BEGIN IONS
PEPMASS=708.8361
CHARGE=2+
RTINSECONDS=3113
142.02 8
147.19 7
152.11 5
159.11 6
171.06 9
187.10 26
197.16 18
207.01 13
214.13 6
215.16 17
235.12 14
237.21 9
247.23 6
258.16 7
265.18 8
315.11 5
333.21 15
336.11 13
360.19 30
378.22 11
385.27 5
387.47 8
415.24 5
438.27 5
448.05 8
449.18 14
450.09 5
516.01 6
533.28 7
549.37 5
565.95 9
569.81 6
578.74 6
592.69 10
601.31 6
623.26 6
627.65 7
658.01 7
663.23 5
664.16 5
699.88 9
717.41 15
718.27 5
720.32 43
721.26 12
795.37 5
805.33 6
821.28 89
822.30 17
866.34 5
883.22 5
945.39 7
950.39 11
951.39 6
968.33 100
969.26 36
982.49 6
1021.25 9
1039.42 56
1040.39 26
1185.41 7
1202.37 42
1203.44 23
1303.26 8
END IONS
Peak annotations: 147.19 = y1, 187.10 = a2, 197.16 = b2-H2O, 215.16 = b2, 258.16 = y2-H2O, 315.11 = y3-H2O, 333.21 = y3, 360.19 = b3-H2O, 378.22 = b3, 448.05 = y4, 449.18 = b4, 450.09 = b4 isotope, 549.37 = y5, 592.69 = y11-H2O++, 663.23 = y6, 699.88 = precursor-H2O++, 720.32 = y7, 721.26 = y7 isotope, 821.28 = y8, 822.30 = y8 isotope, 950.39 = y9-H2O, 968.33 = y9, 969.26 = y9 isotope, 1039.42 = y10, 1040.39 = y10 isotope, 1185.41 = y11-NH3, 1202.37 = y11, 1203.44 = y11 isotope, 1303.26 = y12
Ranked matches: {"LTYAFTGNTDGEK": "almost certain"}
Mods: none
Elemental formula: C62H93N15O23
Theoretical neutral mass: 1415.6569 Da
Precursor error: +0.5 ppm
Explained intensity: 73%
Cleavages seen: 11 of 12
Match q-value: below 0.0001
Protein match: Uncharacterized protein (HMPREF0389_00414, D6GS58)
Protein positions: 371-383
Observed mass: 1415.658 Da

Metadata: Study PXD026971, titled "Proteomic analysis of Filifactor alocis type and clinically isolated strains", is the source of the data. The analysed material came from Filifactor alocis. Experimental condition: material: cells; medium: fastidious anaerobe agar; time: 3 days; extract: tryptic digest (PreOmics iST). Proteins were proteolysed with trypsin. Mass spectrometer: Orbitrap Fusion. Fragmentation method: HCD. Fragment tolerance: 0.5 m/z.